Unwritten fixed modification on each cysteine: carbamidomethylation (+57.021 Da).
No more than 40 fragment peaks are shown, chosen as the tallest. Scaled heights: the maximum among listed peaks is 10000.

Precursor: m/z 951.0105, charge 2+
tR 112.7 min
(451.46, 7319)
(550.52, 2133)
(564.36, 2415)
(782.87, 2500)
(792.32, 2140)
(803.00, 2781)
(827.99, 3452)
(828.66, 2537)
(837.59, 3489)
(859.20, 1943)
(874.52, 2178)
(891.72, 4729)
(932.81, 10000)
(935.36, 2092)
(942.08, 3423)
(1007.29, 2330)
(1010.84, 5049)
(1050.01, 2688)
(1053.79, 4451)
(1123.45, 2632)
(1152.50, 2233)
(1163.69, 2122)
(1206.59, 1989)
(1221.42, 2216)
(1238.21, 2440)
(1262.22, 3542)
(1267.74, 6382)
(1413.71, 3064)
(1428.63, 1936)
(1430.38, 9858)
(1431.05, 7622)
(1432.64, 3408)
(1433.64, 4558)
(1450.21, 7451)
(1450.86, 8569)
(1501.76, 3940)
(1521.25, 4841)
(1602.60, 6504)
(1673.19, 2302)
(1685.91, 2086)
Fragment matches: 451.46 -> y4+ | 550.52 -> y5+ | 792.32 -> y7+ | 828.66 -> y15-H2O++ | 837.59 -> y15++ | 874.52 -> y8-NH3+ | 891.72 -> y8+ | 942.08 -> p-H2O++ | 1152.50 -> y10+ | 1267.74 -> y11+ | 1431.05 -> y12+ | 1450.86 -> b13+ | 1501.76 -> y13+
Best candidate: NLATAYDNFVELVANLK[Label:13C(6)] (near certain, 99%)
Molecular formula: C80[13C]6H135N21O27; Precursor error: +1.4 ppm; Share of listed intensity explained: 36%; Source protein: Programmed cell death 6-interacting protein (Pdcd6ip, Q9WU78); Residues: 655-671; Protein's organism: Mus musculus; Neutral mass: 1900.006 Da; Residues whose order the peaks leave open: N1-L2, A3-T4, N8-F9, E11-L12, A14-K17

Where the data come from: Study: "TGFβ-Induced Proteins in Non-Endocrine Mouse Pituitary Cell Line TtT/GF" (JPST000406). The sample originates from Mus musculus. Experimental condition: strain: TtT/GF; material: cultured cells; silac mix: vehicle (light) and TGFβ (heavy); fraction: fraction 4. Cleavage enzyme: trypsin. Acquired on LTQ Orbitrap. Fragments were measured at unit resolution, so match them within 0.5 m/z.